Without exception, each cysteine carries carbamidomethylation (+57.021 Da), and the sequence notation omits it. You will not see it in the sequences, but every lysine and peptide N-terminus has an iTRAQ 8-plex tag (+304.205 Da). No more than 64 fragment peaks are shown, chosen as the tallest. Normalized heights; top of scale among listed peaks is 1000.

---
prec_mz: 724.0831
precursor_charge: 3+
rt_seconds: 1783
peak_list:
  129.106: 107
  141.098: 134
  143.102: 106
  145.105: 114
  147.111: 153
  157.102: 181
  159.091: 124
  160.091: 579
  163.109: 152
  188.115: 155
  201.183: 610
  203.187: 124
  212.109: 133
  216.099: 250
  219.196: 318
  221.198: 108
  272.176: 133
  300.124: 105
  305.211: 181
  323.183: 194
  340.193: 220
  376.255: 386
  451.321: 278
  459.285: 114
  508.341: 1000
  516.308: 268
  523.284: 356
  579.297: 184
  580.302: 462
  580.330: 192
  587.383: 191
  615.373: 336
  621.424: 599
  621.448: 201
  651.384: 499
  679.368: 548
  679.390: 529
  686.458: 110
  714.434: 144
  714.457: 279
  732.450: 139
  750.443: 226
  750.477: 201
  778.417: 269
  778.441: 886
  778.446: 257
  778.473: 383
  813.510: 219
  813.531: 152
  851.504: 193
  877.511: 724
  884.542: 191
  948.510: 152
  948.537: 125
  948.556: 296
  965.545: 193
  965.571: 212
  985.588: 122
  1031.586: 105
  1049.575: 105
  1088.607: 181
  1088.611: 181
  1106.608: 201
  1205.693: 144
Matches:
#1 AM[Oxidation]GVVVATGVNTEIGK (confidence 0.99)
Modifications: oxidation on M2 | Formula: C80[13C]14H164N24[15N]2O29S | Calculated mass: 2169.2289 Da | Precursor error: -0.6 ppm | Cleavages seen: 14 of 15 | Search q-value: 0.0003 | Species: Mus musculus
Interpreted peaks:
508.341: y(2)
778.441: b(5)
877.511: b(6)
621.424: y(3)
679.368: b(4)
651.384: a(4)
580.302: b(3)
376.255: b(1)
523.284: b(2)
615.373: b(4)-CH4SO
948.556: b(7)
451.321: y(1)
516.308: b(3)-CH4SO
216.099: int NT
750.443: a(5)
813.510: b(6)-CH4SO
750.477: y(4)
1106.608: b(9)
965.545: y(6)
851.504: y(5)
1088.607: b(9)-H2O
305.211: cleaved tag
1205.693: b(10)
732.450: y(4)-H2O
948.537: y(6)-NH3
459.285: b(2)-CH4SO
1031.586: b(8)-H2O

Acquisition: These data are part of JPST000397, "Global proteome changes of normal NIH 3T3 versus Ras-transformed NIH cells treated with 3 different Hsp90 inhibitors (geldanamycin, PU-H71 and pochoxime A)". The sample material stems from Mus musculus. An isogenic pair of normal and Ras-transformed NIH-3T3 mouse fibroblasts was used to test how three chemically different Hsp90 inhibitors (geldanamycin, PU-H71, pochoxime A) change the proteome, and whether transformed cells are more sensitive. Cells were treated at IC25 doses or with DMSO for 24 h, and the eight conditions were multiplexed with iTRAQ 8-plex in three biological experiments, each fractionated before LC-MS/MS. Sample details: material: cultured fibroblast cells; time: 24 h treatment; medium: DMEM with 10% fetal bovine serum; mixed in run: normal NIH-3T3 and Ras-transformed NIH-3T3 cells treated with vehicle (DMSO), geldanamycin, PU-H71 or pochoxime A. The peptides result from digestion with trypsin. Acquisition was done on TripleTOF 5600.